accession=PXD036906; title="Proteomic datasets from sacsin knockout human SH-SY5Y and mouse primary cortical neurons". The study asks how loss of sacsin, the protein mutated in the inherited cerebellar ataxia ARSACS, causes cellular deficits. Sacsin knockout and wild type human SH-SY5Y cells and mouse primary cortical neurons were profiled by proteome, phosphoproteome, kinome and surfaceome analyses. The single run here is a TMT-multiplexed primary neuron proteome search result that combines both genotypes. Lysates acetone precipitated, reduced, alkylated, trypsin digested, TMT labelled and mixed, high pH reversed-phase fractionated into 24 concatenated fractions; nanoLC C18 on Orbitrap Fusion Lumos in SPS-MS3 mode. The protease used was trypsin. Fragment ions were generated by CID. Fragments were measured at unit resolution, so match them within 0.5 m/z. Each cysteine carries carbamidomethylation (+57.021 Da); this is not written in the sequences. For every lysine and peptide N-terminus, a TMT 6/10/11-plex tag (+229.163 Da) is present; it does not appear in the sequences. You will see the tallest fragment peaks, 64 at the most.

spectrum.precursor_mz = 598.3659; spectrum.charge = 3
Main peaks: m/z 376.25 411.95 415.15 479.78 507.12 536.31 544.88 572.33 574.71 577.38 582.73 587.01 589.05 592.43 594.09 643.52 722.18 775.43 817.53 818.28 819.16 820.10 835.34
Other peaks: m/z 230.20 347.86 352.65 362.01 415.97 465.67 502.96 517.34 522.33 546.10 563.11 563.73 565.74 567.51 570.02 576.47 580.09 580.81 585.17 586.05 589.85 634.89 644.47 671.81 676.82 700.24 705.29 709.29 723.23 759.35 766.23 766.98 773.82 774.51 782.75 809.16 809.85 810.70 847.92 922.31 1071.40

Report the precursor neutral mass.
Applying (m/z − 1.00728) × 3 yields 1792.076 Da.

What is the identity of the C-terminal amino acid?
Lysine, K.

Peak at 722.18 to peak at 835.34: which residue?
The step is 113.16; leucine or isoleucine (L/I) has residue mass 113.08 and matches it.

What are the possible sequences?
KLEELQSMK
Confidence in the match: 99%
Also possible: none

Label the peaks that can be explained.
y1 376.25
y2 507.12
y3 594.09
y4 722.18
y4++ 362.01
y5 835.34
b3++ 415.15
b4++ 479.78
b5 1071.40
b5++ 536.31
b7++ 643.52
b8++ 709.29
y4-H2O++ 352.65
b7-H2O++ 634.89
precursor-H2O+++ 592.43
y4 13C 723.23

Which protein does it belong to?
Protein piccolo (Pclo, Q9QYX7), residues 3185 to 3193.

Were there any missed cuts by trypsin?
1, namely after K1.

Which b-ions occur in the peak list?
b3, b4, b5, b7 and b8.

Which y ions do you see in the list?
y1, y2, y3, y4 and y5.